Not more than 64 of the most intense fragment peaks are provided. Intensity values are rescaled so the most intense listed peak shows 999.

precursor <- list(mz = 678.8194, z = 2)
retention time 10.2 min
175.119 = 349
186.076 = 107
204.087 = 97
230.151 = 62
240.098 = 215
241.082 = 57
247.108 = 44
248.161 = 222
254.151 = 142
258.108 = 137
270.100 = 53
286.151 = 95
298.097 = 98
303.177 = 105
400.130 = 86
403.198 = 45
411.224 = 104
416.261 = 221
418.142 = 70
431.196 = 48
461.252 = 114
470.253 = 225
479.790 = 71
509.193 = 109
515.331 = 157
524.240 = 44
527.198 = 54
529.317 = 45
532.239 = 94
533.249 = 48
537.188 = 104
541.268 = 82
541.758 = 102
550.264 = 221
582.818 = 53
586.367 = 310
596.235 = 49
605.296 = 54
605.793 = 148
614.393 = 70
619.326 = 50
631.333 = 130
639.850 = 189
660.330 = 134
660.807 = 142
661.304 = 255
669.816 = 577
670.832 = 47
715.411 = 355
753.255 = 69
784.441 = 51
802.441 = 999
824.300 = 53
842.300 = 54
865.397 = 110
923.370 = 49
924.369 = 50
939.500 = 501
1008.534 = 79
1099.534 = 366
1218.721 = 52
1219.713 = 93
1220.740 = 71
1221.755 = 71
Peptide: EQC(+57.02)HSEAVLQR
Estimated probability: 99%
Modified residues: carbamidomethylation on C3; Theoretical neutral mass: 1355.6252 Da; Error: -0.7 ppm; Intensity explained: 65%; Bond coverage: 9 of 10; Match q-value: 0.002; Neutral mass: 1355.624 Da; Peptide ends: one end was not made by the enzyme
Assignments: 175.119 y_1, 303.177 y_2, 416.261 y_3, 515.331 y_4, 586.367 y_5, 715.411 y_6, 802.441 y_7, 939.500 y_8, 470.253 y_8 2+, 1099.534 y_9, 550.264 y_9 2+, 258.108 b_2, 418.142 b_3, 286.151 y_2-NH3, 461.252 y_8-H2O 2+, 541.268 y_9-H2O 2+, 541.758 y_9-NH3 2+, 605.296 y_10-H2O 2+, 240.098 b_2-H2O, 241.082 b_2-NH3, 400.130 b_3-H2O, 537.188 b_4-H2O, 753.255 b_6-H2O, 824.300 b_7-H2O, 923.370 b_8-H2O, 669.816 precursor-H2O 2+, 270.100 internal C(+57.02)H-CO, 298.097 internal C(+57.02)H, 924.369 b_8-H2O isotope

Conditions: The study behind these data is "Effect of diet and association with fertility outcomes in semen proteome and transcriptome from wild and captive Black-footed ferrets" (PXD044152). The sample was obtained from Mustela nigripes. Semen from wild and captive black-footed ferrets kept on different diets (wild prairie dog diet, control horsemeat diet, vitamin E supplemented diet, carcass diet) was profiled by proteomics and transcriptomics to explore links between diet, captivity and fertility. For proteomics, semen from animals of the same diet group was pooled because protein amounts were small. Conditions of this sample: material: semen (pooled by diet group); method: C18 nanoLC 60 min, Orbitrap Exploris 480, data-dependent acquisition. Protein cleavage by trypsin.